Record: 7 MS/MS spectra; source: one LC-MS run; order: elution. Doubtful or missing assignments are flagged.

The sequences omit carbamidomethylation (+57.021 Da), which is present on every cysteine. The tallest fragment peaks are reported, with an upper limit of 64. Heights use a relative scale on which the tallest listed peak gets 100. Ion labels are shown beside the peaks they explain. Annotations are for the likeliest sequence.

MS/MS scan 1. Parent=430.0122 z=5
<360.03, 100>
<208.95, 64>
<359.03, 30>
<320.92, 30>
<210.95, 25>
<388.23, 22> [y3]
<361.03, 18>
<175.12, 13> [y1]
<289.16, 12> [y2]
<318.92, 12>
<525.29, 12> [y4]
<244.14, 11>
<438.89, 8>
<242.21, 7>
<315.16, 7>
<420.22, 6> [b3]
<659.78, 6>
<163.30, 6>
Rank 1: YKQDYEAHKESELHVNR
Chance of being right: 90%
Protein: C2H2-type domain-containing protein (LtaPh_2903700, A0A640KKP7) | Neutral mass: 2145.025 Da

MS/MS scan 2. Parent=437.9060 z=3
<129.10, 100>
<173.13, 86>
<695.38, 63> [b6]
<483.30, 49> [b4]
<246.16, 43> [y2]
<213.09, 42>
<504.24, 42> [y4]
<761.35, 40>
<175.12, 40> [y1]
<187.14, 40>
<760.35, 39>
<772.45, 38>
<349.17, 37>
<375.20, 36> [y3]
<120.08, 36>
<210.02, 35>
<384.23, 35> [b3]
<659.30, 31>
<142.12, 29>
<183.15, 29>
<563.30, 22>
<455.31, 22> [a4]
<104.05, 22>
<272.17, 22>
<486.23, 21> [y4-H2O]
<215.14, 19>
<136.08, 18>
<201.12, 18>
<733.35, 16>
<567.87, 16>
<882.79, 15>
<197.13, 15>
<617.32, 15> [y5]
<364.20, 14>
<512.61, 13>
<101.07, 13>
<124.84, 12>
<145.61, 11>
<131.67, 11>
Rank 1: LRNVPDIEEAR
Chance of being right: 99%
Protein: Uncharacterized protein (LtaPh_2710600, A0A640KKI3) | Neutral mass: 1310.696 Da

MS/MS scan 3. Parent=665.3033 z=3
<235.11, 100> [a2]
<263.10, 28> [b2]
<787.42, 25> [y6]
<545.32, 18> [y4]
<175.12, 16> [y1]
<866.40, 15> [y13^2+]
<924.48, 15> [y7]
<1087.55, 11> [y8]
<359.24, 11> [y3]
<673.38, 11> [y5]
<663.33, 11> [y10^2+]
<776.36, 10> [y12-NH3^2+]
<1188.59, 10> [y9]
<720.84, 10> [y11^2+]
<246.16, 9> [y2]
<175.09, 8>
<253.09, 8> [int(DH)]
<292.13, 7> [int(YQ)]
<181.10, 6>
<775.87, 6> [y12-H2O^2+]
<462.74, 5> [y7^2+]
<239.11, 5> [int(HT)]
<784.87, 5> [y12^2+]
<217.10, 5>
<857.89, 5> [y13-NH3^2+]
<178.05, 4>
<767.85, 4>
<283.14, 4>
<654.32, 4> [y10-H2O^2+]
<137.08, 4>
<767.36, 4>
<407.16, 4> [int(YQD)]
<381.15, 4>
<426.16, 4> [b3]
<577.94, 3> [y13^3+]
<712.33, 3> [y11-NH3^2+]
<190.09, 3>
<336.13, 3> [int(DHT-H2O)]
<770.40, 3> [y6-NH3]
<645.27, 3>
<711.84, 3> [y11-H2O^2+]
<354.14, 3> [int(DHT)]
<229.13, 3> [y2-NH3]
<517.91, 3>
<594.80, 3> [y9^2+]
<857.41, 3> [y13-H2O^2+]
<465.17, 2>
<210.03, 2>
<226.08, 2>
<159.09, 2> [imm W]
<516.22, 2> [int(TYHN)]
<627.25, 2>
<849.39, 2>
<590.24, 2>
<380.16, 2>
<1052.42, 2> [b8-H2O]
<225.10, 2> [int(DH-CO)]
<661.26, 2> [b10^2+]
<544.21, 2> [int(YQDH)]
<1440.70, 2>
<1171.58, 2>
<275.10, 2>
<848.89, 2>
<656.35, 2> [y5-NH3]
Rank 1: DFYQDHTYHNQWIAR
Chance of being right: 99%
Protein: KOW domain-containing protein (LtaPh_2517100, A0A640KIY1) | Neutral mass: 1992.888 Da

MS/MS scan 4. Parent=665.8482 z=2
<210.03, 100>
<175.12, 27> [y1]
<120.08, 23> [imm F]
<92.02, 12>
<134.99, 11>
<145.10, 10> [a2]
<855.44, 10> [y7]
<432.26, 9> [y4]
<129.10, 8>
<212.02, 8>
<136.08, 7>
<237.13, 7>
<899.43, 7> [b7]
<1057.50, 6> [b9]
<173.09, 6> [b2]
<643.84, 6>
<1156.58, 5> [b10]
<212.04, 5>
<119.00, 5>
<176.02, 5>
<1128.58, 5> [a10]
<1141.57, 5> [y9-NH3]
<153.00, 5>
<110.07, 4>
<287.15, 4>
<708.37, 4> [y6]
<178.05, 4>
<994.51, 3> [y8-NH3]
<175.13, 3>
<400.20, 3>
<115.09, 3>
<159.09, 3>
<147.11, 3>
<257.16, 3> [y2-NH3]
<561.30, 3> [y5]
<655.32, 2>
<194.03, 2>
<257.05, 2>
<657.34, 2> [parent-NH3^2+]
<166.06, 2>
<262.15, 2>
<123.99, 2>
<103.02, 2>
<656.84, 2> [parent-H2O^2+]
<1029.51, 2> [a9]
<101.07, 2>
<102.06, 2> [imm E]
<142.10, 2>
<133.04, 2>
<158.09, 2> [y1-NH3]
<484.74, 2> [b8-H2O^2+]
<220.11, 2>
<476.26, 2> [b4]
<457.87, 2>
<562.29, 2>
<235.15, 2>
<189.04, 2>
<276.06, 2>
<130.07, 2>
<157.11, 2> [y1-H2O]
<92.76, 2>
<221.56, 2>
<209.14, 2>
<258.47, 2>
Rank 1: TAFRFFESAVR
Chance of being right: 99%
Protein: Uncharacterized protein (LtaPh_0302100, A0A640K950) | Neutral mass: 1329.682 Da

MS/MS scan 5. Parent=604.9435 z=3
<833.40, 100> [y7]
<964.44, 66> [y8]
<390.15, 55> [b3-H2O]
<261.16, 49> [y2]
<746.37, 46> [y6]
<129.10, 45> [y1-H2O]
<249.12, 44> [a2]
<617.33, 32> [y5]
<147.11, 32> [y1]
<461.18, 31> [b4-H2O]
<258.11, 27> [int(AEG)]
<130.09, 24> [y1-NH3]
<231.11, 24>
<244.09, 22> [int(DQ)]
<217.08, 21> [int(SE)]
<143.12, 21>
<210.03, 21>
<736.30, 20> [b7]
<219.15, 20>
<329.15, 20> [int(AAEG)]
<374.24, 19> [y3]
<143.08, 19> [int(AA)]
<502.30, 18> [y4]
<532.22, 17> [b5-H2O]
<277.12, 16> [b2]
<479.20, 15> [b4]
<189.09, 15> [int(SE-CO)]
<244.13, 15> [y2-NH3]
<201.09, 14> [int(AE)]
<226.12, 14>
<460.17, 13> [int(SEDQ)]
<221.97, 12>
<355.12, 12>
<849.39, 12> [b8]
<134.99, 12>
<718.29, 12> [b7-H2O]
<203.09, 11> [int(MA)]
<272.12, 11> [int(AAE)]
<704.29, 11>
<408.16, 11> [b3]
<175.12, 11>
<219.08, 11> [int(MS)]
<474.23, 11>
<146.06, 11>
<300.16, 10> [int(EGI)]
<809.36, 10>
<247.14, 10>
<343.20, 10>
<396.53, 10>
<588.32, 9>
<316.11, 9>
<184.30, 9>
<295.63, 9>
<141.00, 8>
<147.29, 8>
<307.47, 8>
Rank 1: EFMAAEGIMSEDQLNK
Chance of being right: 99%
Protein: pyruvate dehydrogenase (acetyl-transferring) (LtaPh_1813400, A0A640KF87) | Neutral mass: 1811.809 Da

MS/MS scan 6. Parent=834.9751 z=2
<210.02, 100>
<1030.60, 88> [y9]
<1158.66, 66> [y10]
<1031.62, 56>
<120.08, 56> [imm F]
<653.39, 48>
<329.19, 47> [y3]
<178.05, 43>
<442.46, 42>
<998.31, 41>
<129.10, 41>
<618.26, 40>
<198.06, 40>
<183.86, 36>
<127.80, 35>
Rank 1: VPNSLQSLQLFLGPR
Chance of being right: 60%
Neutral mass: 1667.936 Da

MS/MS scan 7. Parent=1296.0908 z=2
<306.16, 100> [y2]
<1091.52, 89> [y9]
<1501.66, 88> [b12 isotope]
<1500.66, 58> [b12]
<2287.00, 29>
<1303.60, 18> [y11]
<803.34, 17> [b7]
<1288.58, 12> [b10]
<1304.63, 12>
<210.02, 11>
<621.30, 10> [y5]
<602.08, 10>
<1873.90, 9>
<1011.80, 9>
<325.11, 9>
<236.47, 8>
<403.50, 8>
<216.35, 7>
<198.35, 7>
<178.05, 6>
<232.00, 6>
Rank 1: AMAEERDWWLPDPMLEVTDMR
Chance of being right: 90%
Protein: Uncharacterized protein (LtaPh_2209500, A0A640KGX4) | Neutral mass: 2590.167 Da

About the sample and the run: Species listed for the study: Leishmania tarentolae and Trypanosoma cruzi cruzi. Proteins were subjected to digestion with trypsin. Acquisition instrument: Q Exactive.